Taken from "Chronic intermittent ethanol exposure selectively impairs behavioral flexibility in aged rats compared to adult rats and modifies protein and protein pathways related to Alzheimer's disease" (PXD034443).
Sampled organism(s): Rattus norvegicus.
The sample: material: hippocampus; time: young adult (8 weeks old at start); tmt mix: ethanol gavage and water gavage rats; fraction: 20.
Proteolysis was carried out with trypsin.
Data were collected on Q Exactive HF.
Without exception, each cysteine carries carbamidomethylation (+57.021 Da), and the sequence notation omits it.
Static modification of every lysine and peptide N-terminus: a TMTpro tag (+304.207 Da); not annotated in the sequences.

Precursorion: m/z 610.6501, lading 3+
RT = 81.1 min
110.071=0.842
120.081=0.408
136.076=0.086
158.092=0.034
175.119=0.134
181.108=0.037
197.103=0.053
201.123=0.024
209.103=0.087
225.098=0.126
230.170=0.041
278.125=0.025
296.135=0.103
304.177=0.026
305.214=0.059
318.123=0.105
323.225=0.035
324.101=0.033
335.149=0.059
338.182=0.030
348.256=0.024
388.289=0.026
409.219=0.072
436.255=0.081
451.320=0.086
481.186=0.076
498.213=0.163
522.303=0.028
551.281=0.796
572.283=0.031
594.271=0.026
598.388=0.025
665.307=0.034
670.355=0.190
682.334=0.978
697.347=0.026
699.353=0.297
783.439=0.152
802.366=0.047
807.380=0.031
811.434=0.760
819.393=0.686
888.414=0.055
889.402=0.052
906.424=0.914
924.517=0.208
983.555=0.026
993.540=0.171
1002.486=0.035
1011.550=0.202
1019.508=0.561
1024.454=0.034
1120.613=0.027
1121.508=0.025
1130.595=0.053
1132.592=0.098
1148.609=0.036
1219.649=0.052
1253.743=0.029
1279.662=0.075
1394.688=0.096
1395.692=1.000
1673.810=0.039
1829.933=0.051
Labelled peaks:
175.119 → y1
335.149 → y2
498.213 → y3
682.334 → y5
819.393 → y6
906.424 → y7
1019.508 → y8
1132.592 → y9
1279.662 → y10
1394.688 → y11
436.255 → b1
551.281 → b2
811.434 → b4
924.517 → b5
1011.550 → b6
1148.609 → b7
1219.649 → b8
158.092 → y1-NH3
318.123 → y2-NH3
481.186 → y3-NH3
594.271 → y4-NH3
665.307 → y5-NH3
802.366 → y6-NH3
888.414 → y7-H2O
889.402 → y7-NH3
1002.486 → y8-NH3
993.540 → b6-H2O
1130.595 → b7-H2O
670.355 → a3
783.439 → a4
983.555 → a6
1120.613 → a7
1829.933 → p
181.108 → internal HA-CO
197.103 → internal SH-CO
201.123 → internal LS
209.103 → internal HA
225.098 → internal SH
278.125 → internal SHA-H2O
296.135 → internal SHA
324.101 → internal YC
338.182 → internal LSH
409.219 → internal LSHA
110.071 → immonium H
120.081 → immonium F
136.076 → immonium Y
305.214 → intact tag
Candidate: MDFILSHALYCR
Assignment confidence: near certain
Elemental formula: C76[13C]7H129N19[15N]2O21S2 | Monoisotopic mass: 1828.9289 Da | Explained intensity: 83% | Cleavages seen: 11 of 11 | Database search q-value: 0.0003 | Order taken from the database: none